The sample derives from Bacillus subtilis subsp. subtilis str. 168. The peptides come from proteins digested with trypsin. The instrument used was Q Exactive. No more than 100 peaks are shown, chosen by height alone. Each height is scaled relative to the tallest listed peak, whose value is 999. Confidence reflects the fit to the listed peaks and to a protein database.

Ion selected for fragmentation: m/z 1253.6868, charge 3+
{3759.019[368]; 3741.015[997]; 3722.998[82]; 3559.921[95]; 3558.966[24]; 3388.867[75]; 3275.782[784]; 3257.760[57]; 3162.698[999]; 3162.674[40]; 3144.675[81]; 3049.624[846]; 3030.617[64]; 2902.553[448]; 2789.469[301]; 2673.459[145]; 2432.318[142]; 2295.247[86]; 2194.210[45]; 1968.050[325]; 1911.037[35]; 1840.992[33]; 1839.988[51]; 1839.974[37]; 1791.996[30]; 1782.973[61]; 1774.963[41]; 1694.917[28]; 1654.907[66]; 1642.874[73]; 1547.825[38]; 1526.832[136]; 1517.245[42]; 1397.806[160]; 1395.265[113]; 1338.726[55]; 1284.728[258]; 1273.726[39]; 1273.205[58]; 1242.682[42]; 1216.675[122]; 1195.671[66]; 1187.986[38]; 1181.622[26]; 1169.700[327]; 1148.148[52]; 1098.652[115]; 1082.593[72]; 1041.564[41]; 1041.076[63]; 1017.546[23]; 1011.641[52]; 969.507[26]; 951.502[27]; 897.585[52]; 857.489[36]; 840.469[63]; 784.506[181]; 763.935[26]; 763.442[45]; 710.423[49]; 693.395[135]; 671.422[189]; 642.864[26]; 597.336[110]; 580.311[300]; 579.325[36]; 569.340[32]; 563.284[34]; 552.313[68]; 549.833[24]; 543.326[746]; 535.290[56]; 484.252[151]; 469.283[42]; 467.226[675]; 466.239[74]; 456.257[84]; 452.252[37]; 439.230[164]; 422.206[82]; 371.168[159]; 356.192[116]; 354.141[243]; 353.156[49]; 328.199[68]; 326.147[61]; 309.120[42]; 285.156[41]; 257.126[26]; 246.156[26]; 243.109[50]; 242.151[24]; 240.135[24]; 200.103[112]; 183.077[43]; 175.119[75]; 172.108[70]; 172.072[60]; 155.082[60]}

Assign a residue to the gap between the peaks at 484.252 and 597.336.
Gap of 113.084 observed, consistent with residue mass 113.084 for leucine or isoleucine (L/I).

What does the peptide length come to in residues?
37 residues long.

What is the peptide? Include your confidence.
QAGNIILFIDELHTLIGAGGAEGAIDASNILKPSLAR [0.99]

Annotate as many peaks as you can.
172.07: int GN
172.11: a2
175.12: y1
183.08: b2-NH3
200.10: b2
242.15: int IGA
243.11: int AGN
246.16: y2
257.13: b3
285.16: int GNI
353.16: b4-H2O
354.14: b4-NH3
356.19: int AGNI
371.17: b4
456.26: a5
466.24: b5-H2O
467.23: b5-NH3
484.25: b5
543.33: y5
549.83: y10++
569.34: a6
579.33: b6-H2O
580.31: b6-NH3
597.34: b6
642.86: y12++
671.42: y6
693.40: b7-NH3
710.42: b7
763.44: y15++
784.51: y7
840.47: b8-NH3
857.49: b8
897.59: y8
1011.64: y9
1017.55: b20++
1041.08: y22++
1098.65: y10
1148.15: y24++
1169.70: y11
1181.62: b24++
1216.68: y25++
1273.21: y26++
1284.73: y12
1395.27: y28++
1397.81: y13
1547.83: b14-H2O
1654.91: y16
1694.92: y33++
1774.96: b16-NH3
1782.97: y18
1792.00: b16
1839.99: y19
1840.99: y19 isotope
1911.04: y20
1968.05: y21
2194.21: y23
2295.25: y24
2432.32: y25
2789.47: y28
2902.55: y29
3049.62: y30
3144.68: y31-H2O
3162.70: y31
3257.76: y32-H2O
3275.78: y32
3388.87: y33
3559.92: y35
3759.02: precursor

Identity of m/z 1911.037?
m/z 1911.037 represents y20, namely the last 20 residues (AGGAEGAIDASNILKPSLAR), charge 1+.

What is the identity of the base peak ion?
At m/z 3162.698 the ion is y31, which denotes the last 31 residues (LFIDELHTLIGAGGAEGAIDASNILKPSLAR), charge 1+.

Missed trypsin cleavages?
No.

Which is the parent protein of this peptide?
Negative regulator of genetic competence ClpC/MecB (clpC, P37571), residues 270 to 306.